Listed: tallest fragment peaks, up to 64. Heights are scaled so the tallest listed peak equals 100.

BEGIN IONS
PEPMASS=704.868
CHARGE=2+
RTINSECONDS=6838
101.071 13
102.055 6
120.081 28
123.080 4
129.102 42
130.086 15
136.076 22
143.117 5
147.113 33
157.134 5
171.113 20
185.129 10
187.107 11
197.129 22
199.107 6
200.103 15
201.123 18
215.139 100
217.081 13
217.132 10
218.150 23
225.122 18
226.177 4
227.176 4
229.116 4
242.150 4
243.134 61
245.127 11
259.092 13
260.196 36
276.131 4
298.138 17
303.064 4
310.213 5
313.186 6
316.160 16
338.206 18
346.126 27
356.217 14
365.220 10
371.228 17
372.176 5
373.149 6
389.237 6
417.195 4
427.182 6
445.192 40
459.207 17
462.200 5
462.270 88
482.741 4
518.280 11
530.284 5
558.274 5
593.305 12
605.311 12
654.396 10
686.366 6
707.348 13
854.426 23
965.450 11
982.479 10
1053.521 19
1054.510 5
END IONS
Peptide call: ELLAQFNMPFAK (99%)
Molecular formula: C66H101N15O17S
Calculated monoisotopic mass: 1407.7221 Da
Matched intensity: 62%
Residues whose order the peaks leave open: E1-L2
Annotated peaks:
  101.07 immonium Q
  102.06 a(1)
  120.08 immonium F
  129.10 y(1)-H2O
  130.09 y(1)-NH3
  147.11 y(1)
  157.13 int(LA-CO)
  185.13 int(LA)
  200.10 int(AQ)
  201.12 y(2)-NH3
  215.14 a(2)
  217.13 int(PF-CO)
  218.15 y(2)
  225.12 b(2)-H2O
  227.18 int(LL)
  243.13 b(2)
  245.13 int(PF)
  276.13 int(QF)
  313.19 int(LAQ)
  338.21 b(3)-H2O
  356.22 b(3)
  365.22 y(3)
  462.27 y(4)
  593.31 y(5)
  707.35 y(6)
  854.43 y(7)
  965.45 y(8)-NH3
  982.48 y(8)
  1053.52 y(9)

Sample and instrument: Sample details: organism: human gut metagenome; material: feces; clinical group: idiopathic REM sleep behaviour disorder. The proteins were cleaved with trypsin. Note that the instrument was Q Exactive HF.